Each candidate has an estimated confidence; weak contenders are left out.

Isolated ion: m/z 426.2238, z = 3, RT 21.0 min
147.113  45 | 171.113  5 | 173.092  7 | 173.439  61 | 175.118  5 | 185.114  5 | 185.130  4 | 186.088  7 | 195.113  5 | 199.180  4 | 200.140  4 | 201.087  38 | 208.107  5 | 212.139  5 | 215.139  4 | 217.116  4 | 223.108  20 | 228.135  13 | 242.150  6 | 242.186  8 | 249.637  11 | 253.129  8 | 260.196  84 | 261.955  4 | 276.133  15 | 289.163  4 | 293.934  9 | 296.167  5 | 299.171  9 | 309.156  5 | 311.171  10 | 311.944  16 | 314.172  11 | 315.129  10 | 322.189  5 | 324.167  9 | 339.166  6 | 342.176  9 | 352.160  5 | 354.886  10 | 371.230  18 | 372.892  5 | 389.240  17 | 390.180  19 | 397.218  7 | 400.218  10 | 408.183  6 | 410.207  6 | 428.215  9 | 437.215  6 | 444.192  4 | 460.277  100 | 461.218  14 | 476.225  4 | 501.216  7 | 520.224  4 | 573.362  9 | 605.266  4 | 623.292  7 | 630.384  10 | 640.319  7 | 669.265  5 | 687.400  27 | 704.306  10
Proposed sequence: M[Oxidation]KNAEGGIAELK 0.99
Calculated mass: 1275.6493 Da
Precursor error: +0.2 ppm
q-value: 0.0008
Source protein: Cell division protein FtsZ (ftsZ, Q182X9)
Taxon: Clostridioides difficile
Labelled peaks: 147.113 = y1, 171.113 = internal-GI, 173.092 = internal-AE-28, 185.130 = internal-IA, 186.088 = internal-NA, 201.087 = internal-AE, 212.139 = b2-64, 228.135 = internal-GGI, 242.150 = internal-GIA, 242.186 = y2-18, 260.196 = y2, 299.171 = internal-GGIA, 314.172 = internal-IAE, 315.129 = internal-NAE, 371.230 = y3-18, 389.240 = y3, 390.180 = b3, 397.218 = b4-64, 400.218 = y8-17^2, 444.192 = b4-17, 460.277 = y4, 461.218 = b4, 573.362 = y5, 630.384 = y6, 687.400 = y7, 704.306 = b7

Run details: Species of origin: Clostridioides difficile 630. Conditions of this sample: strain: 630; material: cell lysate; extract: RNA-bait pull-down eluate (streptavidin beads). Peptides were generated by digestion with trypsin. Recorded with HCD fragmentation (instrument: Orbitrap Fusion).